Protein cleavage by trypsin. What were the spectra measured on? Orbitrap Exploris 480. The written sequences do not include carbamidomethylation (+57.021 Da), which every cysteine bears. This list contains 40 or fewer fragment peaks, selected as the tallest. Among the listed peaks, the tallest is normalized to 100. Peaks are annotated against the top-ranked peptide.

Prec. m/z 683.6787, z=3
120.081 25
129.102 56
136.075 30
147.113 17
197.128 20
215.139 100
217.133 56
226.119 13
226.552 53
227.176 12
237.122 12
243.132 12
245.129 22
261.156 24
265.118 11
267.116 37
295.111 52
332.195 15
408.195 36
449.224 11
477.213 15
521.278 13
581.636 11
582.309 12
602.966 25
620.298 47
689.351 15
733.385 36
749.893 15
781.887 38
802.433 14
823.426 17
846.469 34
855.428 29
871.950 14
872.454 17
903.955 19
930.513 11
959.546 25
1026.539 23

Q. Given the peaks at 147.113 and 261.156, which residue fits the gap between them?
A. The gap equals 114.043 and corresponds to asparagine (N), which has a residue mass of 114.043.

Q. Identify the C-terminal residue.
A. K, lysine.

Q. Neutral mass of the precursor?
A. Neutral mass = 3 × (m/z − 1.00728) = 2048.014 Da.

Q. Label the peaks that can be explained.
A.
147.113 → y1
261.156 → y2
332.195 → y3
689.351 → y6
802.433 → y7
930.513 → y8
781.887 → y14++
855.428 → y15++
903.955 → y16++
602.966 → y16+++
243.132 → b2
129.102 → y1-H2O
521.278 → y9-H2O++
749.893 → y14-CH4SO++
823.426 → y15-CH4SO++
871.950 → y16-CH4SO++
215.139 → a2
120.081 → immonium F
872.454 → y16-CH4SO++ iso1

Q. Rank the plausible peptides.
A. EIPFGEGM(ox)LEKLDEIANK
P(correct): 99%
Further peaks fit a co-eluting peptide: MYIILIGGGTGSGK, 2+, precursor 683.87. Ions: b2 295.111, b3 408.195, y8 620.298, y9 733.385, y10 846.469